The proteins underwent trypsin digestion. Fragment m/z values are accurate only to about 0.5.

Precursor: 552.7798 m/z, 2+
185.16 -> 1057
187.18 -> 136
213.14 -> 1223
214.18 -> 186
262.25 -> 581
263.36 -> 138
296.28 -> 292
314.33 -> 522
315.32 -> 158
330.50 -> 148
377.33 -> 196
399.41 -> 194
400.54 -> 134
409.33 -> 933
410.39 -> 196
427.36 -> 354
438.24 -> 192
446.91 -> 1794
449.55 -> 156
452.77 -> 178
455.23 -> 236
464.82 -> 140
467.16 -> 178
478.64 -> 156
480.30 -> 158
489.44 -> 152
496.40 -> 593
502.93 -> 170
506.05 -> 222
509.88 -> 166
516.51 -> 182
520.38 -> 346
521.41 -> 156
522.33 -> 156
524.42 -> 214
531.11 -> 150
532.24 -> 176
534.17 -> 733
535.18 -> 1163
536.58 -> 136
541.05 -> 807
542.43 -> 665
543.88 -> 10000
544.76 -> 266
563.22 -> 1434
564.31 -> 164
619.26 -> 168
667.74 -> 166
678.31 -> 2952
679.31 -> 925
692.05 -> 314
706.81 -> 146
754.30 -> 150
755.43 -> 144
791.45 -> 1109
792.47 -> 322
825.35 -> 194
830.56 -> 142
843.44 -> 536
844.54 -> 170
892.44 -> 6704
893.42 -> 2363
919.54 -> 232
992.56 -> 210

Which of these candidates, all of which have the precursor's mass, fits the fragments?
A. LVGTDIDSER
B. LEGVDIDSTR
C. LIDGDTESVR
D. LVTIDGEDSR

It's D: LVTIDGEDSR. Matched b and y fragment ions: 6 for A, 5 for B, 4 for C and 14 for D.

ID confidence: 99%
Peak identities: 262.25 [y2], 506.05 [y4], 563.22 [y5], 678.31 [y6], 791.45 [y7], 892.44 [y8], 446.91 [y8^2], 496.40 [y9^2], 213.14 [b2], 314.33 [b3], 427.36 [b4], 542.43 [b5], 843.44 [b8], 296.28 [b3-18], 409.33 [b4-18], 524.42 [b5-18], 185.16 [a2], 543.88 [precursor-18^2], 410.39 [b4-18 isotope], 564.31 [y5 isotope], 679.31 [y6 isotope], 792.47 [y7 isotope], 844.54 [b8 isotope], 893.42 [y8 isotope]